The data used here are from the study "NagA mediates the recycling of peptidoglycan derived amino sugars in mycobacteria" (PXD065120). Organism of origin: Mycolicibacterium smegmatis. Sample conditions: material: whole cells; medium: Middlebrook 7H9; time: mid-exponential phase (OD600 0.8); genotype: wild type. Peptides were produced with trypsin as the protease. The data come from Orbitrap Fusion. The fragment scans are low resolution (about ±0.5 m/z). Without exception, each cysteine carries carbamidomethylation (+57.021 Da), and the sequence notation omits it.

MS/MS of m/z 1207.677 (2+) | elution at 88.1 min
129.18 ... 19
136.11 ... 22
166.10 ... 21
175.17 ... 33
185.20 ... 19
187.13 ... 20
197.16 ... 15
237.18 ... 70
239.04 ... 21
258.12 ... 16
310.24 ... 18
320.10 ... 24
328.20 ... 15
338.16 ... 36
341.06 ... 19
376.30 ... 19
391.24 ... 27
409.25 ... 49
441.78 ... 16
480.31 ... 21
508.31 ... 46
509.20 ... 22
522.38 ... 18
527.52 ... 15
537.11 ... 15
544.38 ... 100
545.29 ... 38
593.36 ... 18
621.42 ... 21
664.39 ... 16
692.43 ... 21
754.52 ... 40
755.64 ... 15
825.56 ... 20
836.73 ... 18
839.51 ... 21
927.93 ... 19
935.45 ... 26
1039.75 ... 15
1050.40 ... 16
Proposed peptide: VHTAVLAGADPVIMLTAPIPATQK
Confidence: 99%
Other candidates: none
Mods: none
Elemental formula: C109H184N28O31S
Calculated monoisotopic mass: 2413.3403 Da
Cleavages seen: 12 of 23
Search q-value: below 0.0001
From protein: Acyl-CoA dehydrogenase (MSMEG_5199, A0R2Q7)
Residues: 268-291
Observed mass: 2413.339 Da
Residues whose order the peaks leave open: V1-H2, G8-D10, P11-M14, L15-T16, P18-I19, P20-A21, T22-K24
Fragment ions:
129.18 ... 19 "y1-H2O+"
136.11 ... 22 "n/a"
166.10 ... 21 "n/a"
175.17 ... 33 "n/a"
185.20 ... 19 "n/a"
187.13 ... 20 "n/a"
197.16 ... 15 "n/a"
237.18 ... 70 "b2+"
239.04 ... 21 "n/a"
258.12 ... 16 "y2-NH3+"
310.24 ... 18 "a3+"
320.10 ... 24 "n/a"
328.20 ... 15 "n/a"
338.16 ... 36 "b3+"
341.06 ... 19 "n/a"
376.30 ... 19 "y3+"
391.24 ... 27 "b4-H2O+"
409.25 ... 49 "b4+"
441.78 ... 16 "n/a"
480.31 ... 21 "a5+"
508.31 ... 46 "b5+"
509.20 ... 22 "n/a"
522.38 ... 18 "n/a"
527.52 ... 15 "n/a"
537.11 ... 15 "n/a"
544.38 ... 100 "y5+"
545.29 ... 38 "y5+ 13C"
593.36 ... 18 "a6+"
621.42 ... 21 "b6+"
664.39 ... 16 "a7+"
692.43 ... 21 "b7+"
754.52 ... 40 "y7+"
755.64 ... 15 "y7+ 13C"
825.56 ... 20 "y8+"
836.73 ... 18 "n/a"
839.51 ... 21 "n/a"
927.93 ... 19 "n/a"
935.45 ... 26 "b10+"
1039.75 ... 15 "y10+"
1050.40 ... 16 "n/a"